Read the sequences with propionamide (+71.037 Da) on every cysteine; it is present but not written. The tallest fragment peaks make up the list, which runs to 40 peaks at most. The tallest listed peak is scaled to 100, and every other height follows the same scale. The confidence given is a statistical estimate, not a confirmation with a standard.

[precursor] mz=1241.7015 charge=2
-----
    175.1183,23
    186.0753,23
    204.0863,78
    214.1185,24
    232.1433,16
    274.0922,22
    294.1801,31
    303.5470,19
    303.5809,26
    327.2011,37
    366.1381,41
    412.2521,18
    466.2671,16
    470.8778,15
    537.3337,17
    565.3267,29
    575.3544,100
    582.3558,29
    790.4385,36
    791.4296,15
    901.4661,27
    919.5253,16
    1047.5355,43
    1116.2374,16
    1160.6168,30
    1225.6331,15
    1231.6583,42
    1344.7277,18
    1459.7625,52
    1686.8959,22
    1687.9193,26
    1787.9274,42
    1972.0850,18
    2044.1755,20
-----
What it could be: {"VNLLAALTNIDLALEQGSAPALFK": "99%"}
Mods: none
Chemical formula: C113H188N28O34
Monoisotopic mass: 2481.3843 Da
Matched intensity: 60%
Cleavages seen: 14 of 23
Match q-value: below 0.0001
Source protein: Ras GTPase-activating-like protein IQGAP1 (IQGAP1, A0A3Q1MIB0)
Protein positions: 303-326
Measured neutral mass: 2481.388 Da
Residues whose order the peaks leave open: V1-N2, L4-A5, N9-I10, E15-Q16, G17-A19, P20-L22, F23-K24
Fragment assignments: [(214.1185, "b2"), (294.1801, "y2"), (327.2011, "b3"), (412.2521, "internal-NLLA"), (565.3267, "b6-NH3"), (575.3544, "y5"), (582.3558, "b6"), (790.4385, "y8"), (901.4661, "y9-NH3"), (1047.5355, "y10"), (1160.6168, "y11"), (1231.6583, "y12"), (1344.7277, "y13"), (1459.7625, "y14"), (1686.8959, "y16"), (1787.9274, "y17"), (1972.0850, "y19")]

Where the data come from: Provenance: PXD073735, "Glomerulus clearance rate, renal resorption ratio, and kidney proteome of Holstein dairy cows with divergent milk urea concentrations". The sample was obtained from Bos taurus. Sample details: strain: German Holstein; material: kidney cortex and medulla; medium: total mixed ration, 15% crude protein. Protease used: trypsin. Instrument used: Q Exactive HF.